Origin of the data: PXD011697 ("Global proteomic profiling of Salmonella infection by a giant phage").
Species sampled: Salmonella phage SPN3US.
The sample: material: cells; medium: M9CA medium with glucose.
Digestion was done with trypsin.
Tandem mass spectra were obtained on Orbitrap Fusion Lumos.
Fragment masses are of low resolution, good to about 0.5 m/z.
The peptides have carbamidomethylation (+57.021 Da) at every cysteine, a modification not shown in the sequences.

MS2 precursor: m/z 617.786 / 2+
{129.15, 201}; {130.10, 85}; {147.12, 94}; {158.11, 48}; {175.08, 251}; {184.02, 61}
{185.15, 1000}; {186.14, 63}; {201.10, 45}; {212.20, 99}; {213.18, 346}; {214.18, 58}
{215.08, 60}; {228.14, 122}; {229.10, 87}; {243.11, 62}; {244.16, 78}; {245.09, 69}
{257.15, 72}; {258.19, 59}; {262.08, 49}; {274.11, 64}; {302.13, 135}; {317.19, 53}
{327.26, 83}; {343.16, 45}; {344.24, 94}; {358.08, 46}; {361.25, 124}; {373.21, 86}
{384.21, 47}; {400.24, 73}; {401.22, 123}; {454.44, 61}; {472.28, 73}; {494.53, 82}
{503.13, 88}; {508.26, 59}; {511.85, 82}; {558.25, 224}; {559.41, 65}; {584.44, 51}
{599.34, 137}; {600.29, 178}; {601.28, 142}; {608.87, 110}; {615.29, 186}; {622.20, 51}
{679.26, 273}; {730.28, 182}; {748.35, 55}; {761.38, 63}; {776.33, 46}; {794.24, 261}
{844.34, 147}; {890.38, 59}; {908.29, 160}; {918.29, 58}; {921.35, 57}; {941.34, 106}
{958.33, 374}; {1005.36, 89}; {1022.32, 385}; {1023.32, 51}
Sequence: VINNNGDM(+15.99)WR (0.99)
PTMs: oxidation on M8 | Monoisotopic mass: 1233.5561 Da | Matched intensity: 40% | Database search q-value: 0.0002 | Measured neutral mass: 1233.557 Da
Ion assignments: 158.11 y1-NH3 | 175.08 y1 | 185.15 a2 | 213.18 b2 | 327.26 b3 | 343.16 y2-H2O | 361.25 y2 | 508.26 y3 | 511.85 y8²⁺ | 608.87 precursor-H2O²⁺ | 776.33 y6-H2O | 794.24 y6 | 890.38 y7-H2O | 908.29 y7 | 1005.36 y8-NH3 | 1022.32 y8 | 1023.32 y8 iso1